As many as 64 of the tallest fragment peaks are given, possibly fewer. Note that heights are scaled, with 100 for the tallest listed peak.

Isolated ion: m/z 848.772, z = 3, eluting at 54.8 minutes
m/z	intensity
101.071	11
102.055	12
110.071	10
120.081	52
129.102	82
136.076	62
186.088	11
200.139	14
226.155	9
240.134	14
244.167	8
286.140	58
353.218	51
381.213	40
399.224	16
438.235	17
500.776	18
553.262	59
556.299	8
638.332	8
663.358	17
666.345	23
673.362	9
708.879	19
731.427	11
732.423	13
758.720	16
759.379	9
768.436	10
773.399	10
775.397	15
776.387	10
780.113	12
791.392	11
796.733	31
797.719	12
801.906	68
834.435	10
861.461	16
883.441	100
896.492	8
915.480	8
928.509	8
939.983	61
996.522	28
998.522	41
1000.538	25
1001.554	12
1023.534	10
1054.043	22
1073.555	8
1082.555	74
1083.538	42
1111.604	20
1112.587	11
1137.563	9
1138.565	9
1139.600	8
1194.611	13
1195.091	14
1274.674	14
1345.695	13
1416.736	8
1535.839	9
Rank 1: (pyro)-QGVIGDLLYGEAAYIHELRGQMK, secure, 99%
Modifications: cyclisation to pyroglutamate on the N-terminus
Molecular formula: C114H178N30O34S
Calculated monoisotopic mass: 2543.2842 Da
Protein's organism: Akkermansia muciniphila
Neutral mass: 2543.294 Da
Residues whose order the peaks leave open: Q1-I4, L18-K23
Peak assignments: 101.07: imm(Q), 102.06: imm(E), 110.07: imm(H), 129.10: y1-H2O, 136.08: imm(Y), 186.09: int. GQ, 240.13: a3, 286.14: int. IGD, 353.22: a4, 381.21: b4, 399.22: int. IGDL, 438.24: b5, 553.26: b6, 556.30: y9++, 666.35: b7, 673.36: y11++, 708.88: y12++, 732.42: y6, 773.40: y13++, 801.91: y14++, 861.46: y7, 883.44: y15++, 939.98: y16++, 996.52: y17++, 998.52: y8, 1054.04: y18++, 1073.56: y19-H2O++, 1082.56: y19++, 1111.60: y9, 1274.67: y10, 1345.70: y11, 1416.74: y12

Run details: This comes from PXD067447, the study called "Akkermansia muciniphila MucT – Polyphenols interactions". In terms of species, the sample is from Akkermansia muciniphila ATCC BAA-835. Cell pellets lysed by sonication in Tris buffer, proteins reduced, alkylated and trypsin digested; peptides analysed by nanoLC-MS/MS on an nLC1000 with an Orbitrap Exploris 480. Conditions of this sample: strain: MucT (ATCC BAA-835); material: cells; medium: basal medium; treatment: vehicle control; time: 12 h. Digestion enzyme: trypsin. Spectra were recorded on Orbitrap Exploris 480 using HCD fragmentation.